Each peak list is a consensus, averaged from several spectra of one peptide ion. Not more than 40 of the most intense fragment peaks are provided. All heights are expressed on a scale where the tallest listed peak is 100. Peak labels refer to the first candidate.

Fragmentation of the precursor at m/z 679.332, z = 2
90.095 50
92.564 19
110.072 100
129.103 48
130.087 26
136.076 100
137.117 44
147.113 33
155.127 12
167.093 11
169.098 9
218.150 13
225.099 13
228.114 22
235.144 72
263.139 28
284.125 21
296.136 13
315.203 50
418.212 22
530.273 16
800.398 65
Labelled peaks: 147.113 is y1 | 218.150 is y2 | 315.203 is y3 | 418.212 is y4 | 800.398 is y8 | 263.139 is b2 | 129.103 is y1-H2O | 130.087 is y1-NH3 | 235.144 is a2 | 169.098 is internal PA | 225.099 is internal SH | 284.125 is internal PGE | 296.136 is internal ASH | 110.072 is imm H | 136.076 is imm Y
Interpretation: YVASHPGEVCPAK (very high)
Calculated mass: 1356.6496 Da | Backbone bonds with an ion: 6 of 12 | Source protein: Alkyl hydroperoxide reductase C (ahpC, P0AE08) | Order not shown by the fragments: Y1-V2, A3-H5, P6-V9

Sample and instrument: Species: Escherichia coli. Ion dissociation was performed by HCD.